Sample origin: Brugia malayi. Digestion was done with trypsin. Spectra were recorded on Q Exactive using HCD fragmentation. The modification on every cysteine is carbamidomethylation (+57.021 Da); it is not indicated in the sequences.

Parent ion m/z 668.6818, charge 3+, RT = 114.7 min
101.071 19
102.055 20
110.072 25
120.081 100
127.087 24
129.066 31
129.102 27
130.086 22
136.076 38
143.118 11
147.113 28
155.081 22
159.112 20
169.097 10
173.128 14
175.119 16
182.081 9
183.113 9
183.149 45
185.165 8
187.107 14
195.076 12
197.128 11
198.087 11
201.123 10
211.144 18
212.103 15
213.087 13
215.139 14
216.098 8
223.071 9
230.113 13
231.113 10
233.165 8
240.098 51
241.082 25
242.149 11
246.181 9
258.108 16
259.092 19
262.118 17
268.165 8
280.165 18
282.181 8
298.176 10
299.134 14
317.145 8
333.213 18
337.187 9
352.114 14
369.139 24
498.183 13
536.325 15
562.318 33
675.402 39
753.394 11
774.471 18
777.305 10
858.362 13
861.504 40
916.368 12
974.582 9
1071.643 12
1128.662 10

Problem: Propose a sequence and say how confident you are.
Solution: EQEEFNVGPLSVLTQSVK [0.99]

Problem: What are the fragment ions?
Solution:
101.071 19 imm Q
102.055 20 a(1)
110.072 25 unknown
120.081 100 imm F
127.087 24 int GP-CO
129.066 31 unknown
129.102 27 y(1)-H2O
130.086 22 y(1)-NH3
136.076 38 unknown
143.118 11 unknown
147.113 28 y(1)
155.081 22 int GP
159.112 20 int SV-CO
169.097 10 int SV-H2O
173.128 14 int LS-CO
175.119 16 unknown
182.081 9 unknown
183.113 9 int LS-H2O
183.149 45 int PL-CO
185.165 8 unknown
187.107 14 int SV
195.076 12 unknown
197.128 11 int LT-H2O
198.087 11 int QS-H2O
201.123 10 int LS
211.144 18 int PL
212.103 15 unknown
213.087 13 unknown
215.139 14 int LT
216.098 8 int QS
223.071 9 unknown
230.113 13 a(2)
231.113 10 unknown
233.165 8 unknown
240.098 51 b(2)-H2O
241.082 25 b(2)-NH3
242.149 11 unknown
246.181 9 y(2)
258.108 16 b(2)
259.092 19 int EE
262.118 17 int FN
268.165 8 int GPL
280.165 18 int PLS-H2O
282.181 8 unknown
298.176 10 int PLS
299.134 14 int TQS-H2O
317.145 8 int TQS
333.213 18 y(3)
337.187 9 unknown
352.114 14 unknown
369.139 24 b(3)-H2O
498.183 13 b(4)-H2O
536.325 15 y(10)++
562.318 33 y(5)
675.402 39 y(6)
753.394 11 unknown
774.471 18 y(7)
777.305 10 b(6)
858.362 13 b(7)-H2O
861.504 40 y(8)
916.368 12 b(8)-NH3
974.582 9 y(9)
1071.643 12 y(10)
1128.662 10 y(11)

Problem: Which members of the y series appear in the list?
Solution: y1, y2, y3, y5, y6, y7, y8, y9, y10 and y11.

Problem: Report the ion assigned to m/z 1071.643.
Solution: The ion y(10) gives the peak at m/z 1071.643; it corresponds to the last 10 residues (PLSVLTQSVK), charge 1+.